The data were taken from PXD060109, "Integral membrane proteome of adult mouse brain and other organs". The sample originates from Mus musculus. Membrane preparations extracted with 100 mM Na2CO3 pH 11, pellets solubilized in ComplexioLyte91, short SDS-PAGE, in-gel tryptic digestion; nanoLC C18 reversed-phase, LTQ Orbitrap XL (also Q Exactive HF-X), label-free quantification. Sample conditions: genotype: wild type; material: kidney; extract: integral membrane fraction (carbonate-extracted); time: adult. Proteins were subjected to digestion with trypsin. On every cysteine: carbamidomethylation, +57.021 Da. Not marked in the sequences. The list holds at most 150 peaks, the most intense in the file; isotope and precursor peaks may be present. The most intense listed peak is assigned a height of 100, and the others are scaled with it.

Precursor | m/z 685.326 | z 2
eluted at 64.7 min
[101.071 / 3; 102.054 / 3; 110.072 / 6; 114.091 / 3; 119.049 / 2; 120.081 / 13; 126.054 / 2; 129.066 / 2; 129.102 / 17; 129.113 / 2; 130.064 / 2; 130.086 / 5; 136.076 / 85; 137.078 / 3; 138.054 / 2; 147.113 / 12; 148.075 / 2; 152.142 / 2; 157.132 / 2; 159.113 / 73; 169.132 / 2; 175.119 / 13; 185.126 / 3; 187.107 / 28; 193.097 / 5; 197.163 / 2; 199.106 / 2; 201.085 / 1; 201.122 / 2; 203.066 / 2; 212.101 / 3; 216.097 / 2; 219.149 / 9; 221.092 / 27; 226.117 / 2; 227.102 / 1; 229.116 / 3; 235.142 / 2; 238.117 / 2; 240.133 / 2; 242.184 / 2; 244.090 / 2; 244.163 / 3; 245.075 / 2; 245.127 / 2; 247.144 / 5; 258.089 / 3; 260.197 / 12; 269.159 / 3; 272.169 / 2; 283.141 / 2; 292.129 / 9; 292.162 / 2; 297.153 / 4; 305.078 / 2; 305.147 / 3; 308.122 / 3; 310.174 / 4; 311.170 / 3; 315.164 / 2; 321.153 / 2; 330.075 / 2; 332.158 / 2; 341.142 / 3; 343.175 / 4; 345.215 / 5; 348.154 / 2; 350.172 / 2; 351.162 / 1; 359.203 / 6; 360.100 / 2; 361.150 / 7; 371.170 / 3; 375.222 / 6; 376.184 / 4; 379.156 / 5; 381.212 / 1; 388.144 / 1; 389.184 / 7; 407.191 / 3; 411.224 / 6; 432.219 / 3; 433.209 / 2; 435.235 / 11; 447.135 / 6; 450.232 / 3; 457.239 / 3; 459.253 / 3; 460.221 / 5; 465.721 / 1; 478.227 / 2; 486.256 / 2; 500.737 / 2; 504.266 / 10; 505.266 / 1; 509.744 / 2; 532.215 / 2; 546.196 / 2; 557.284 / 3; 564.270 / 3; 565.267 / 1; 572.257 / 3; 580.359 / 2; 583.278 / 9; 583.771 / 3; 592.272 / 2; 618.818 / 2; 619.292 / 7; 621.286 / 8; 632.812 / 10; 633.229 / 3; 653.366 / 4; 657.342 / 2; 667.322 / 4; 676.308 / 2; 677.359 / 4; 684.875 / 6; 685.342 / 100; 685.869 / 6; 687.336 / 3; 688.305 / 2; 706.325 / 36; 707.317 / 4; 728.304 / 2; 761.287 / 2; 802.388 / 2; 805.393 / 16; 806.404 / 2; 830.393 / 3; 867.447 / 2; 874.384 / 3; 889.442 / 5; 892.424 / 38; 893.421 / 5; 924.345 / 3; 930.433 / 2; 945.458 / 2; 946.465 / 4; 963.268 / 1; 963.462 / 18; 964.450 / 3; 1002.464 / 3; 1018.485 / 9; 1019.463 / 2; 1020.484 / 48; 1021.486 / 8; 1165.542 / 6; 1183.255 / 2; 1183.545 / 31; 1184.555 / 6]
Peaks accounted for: 147.113 y1, 260.197 y2, 375.222 y3, 504.266 y4, 619.292 y5, 706.325 y6, 805.393 y7, 892.424 y8, 963.462 y9, 1020.484 y10, 1183.545 y11, 592.272 y11(2+), 187.107 b2, 350.172 b3, 407.191 b4, 478.227 b5, 129.102 y1-H2O, 130.086 y1-NH3, 242.184 y2-H2O, 486.256 y4-H2O, 945.458 y9-H2O, 1002.464 y10-H2O, 1165.542 y11-H2O, 332.158 b3-H2O, 389.184 b4-H2O, 460.221 b5-H2O, 159.113 a2, 450.232 a5, 101.071 internal-GA-CO, 129.066 internal-GA, 193.097 internal-YG-CO, 201.122 internal-DL-CO, 203.066 internal-SD, 216.097 internal-GAS, 221.092 internal-YG, 229.116 internal-DL, 245.075 internal-DE, 292.129 internal-YGA, 315.164 internal-GASV, 360.100 internal-DED, 447.135 internal-SDED, 102.054 imm E, 136.076 imm Y, 137.078 imm Y+i, 505.266 y4+i, 893.421 y8+i, 1021.486 y10+i, 1184.555 y11+i
Assignment: SVYGASVSDEDLK
Est. probability: 0.99
Chemical formula: C58H92N14O24; Calculated mass: 1368.6409 Da; Matched intensity: 57%; Backbone bonds with an ion: 11 of 12; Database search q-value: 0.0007; Measured neutral mass: 1368.637 Da; Termini: one end was not made by the enzyme